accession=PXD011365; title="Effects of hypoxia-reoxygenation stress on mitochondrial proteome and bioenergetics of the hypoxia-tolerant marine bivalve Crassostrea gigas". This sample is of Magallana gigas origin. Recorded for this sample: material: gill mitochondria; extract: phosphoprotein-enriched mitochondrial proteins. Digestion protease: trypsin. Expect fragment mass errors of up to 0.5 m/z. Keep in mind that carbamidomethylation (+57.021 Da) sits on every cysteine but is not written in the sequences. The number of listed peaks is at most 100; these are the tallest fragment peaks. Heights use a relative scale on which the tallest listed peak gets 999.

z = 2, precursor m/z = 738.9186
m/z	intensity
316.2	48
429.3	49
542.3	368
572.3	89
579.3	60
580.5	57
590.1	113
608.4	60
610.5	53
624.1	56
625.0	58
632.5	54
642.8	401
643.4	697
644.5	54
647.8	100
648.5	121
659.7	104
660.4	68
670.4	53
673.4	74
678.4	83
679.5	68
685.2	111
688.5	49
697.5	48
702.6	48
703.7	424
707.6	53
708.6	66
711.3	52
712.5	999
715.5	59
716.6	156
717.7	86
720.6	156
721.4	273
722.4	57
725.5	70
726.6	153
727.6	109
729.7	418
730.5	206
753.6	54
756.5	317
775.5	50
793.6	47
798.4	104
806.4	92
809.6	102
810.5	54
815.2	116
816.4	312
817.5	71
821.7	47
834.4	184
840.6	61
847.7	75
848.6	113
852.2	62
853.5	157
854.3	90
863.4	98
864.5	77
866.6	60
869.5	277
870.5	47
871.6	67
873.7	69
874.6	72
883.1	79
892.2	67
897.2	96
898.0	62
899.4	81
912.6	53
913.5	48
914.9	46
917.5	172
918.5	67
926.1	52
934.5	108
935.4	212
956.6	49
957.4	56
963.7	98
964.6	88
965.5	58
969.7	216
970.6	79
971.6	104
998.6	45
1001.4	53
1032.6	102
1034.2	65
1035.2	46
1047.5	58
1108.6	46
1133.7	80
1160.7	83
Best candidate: ETITYLITPQGLK
Conf.: confident
Chemical formula: C68H113N15O21 | Precursor mass error: -0.6 ppm | Share of listed intensity explained: 34%
Fragment ions:
316.2  a3+
542.3  y5+
608.4  b5+
643.4  y6+
644.5  y6+ isotope
721.4  b6+
722.4  b6+ isotope
729.7  prec-H2O++
756.5  y7+
806.4  a7+
816.4  b7-H2O+
817.5  b7-H2O+ isotope
834.4  b7+
869.5  y8+
870.5  y8+ isotope
917.5  b8-H2O+
918.5  b8-H2O+ isotope
935.4  b8+
1032.6  y9+
1133.7  y10+
1160.7  b10+